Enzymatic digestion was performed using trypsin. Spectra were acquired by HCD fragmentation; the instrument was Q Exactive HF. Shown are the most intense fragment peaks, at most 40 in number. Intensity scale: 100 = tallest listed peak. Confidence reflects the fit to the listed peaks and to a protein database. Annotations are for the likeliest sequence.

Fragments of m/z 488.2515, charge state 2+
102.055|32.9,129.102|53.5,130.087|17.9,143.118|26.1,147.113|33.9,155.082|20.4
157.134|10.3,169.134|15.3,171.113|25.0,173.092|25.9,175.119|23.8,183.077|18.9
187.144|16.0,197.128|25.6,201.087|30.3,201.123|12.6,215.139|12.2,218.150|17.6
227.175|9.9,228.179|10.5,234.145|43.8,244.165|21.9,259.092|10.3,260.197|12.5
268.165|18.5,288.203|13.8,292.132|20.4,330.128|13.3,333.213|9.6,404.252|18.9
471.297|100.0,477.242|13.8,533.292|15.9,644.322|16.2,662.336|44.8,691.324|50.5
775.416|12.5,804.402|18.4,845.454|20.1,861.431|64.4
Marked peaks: 129.102 (y1-H2O+) | 662.336 (y6+) | 234.145 (y2+) | 147.113 (y1+) | 102.055 (a1+) | 201.087 (b2+) | 173.092 (a2+) | 404.252 (y4+) | 183.077 (b2-H2O+) | 130.087 (y1-NH3+) | 644.322 (y6-H2O+) | 533.292 (y5+) | 330.128 (int. EEA) | 775.416 (y7+) | 333.213 (y3+)
Candidate sequences:
- EAIEEAVSK (prob. 0.99)
Elemental formula: C41H70N10O17
Calculated mass: 974.4920 Da
Mass error: -3.7 ppm
Intensity explained: 40%
Bond coverage: 7 of 8
Residues whose order the peaks leave open: E1-A2